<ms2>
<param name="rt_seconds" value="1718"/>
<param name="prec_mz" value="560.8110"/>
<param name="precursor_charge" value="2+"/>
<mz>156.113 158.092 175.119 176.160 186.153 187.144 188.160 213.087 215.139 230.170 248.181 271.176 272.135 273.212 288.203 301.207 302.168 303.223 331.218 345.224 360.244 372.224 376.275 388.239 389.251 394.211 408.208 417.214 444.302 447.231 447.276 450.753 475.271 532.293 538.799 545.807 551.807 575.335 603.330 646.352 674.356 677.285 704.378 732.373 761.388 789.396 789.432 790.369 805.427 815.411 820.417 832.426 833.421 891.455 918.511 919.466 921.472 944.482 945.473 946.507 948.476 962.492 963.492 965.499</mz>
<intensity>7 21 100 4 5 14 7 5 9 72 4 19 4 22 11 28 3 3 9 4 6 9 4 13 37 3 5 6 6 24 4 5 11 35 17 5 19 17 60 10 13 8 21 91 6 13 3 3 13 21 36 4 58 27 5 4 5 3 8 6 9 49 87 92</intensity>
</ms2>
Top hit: (tmt)-ASSGAETLR, probability 99%
Modified residues: a TMT 6/10/11-plex tag on the N-terminus
Molecular formula: C43[13C]4H82N13[15N]O17
Error: -1.1 ppm
Intensity explained: 62%
Backbone bonds with an ion: 8 of 8
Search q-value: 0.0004
Protein match: MAP/microtubule affinity-regulating kinase 3 (par-1, E1JGN0)
Position in protein: 852-860
Species: Drosophila melanogaster
Order taken from the database: none
Fragment matches:
y1-NH3 158.092
y1 175.119
int. TL-CO 187.144
int. TL 215.139
cleaved tag 230.170
y2-NH3 271.176
a1 273.212
y2 288.203
b1 301.207
a2 360.244
y3-NH3 372.224
b2 388.239
y3 389.251
a3 447.276
b3 475.271
b4 532.293
precursor-H2O(2+) 551.807
a5 575.335
b5 603.330
y6 646.352
a6 704.378
b6 732.373
a7 805.427
b7-H2O 815.411
y8 820.417
b7 833.421
a8 918.511
b8 946.507

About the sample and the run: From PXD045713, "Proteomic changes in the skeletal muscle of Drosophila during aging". The origin of the sample is Drosophila melanogaster. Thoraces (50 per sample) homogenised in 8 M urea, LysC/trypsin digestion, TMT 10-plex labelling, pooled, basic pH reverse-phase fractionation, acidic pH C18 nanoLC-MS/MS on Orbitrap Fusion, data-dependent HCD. Sample details: run type: fraction series; strain: w1118; material: thorax (skeletal muscle), male; mixed conditions: age 1 week and 8 weeks; fraction: 2. Proteins were proteolysed with trypsin. The instrument was Orbitrap Fusion, and the fragmentation method was HCD.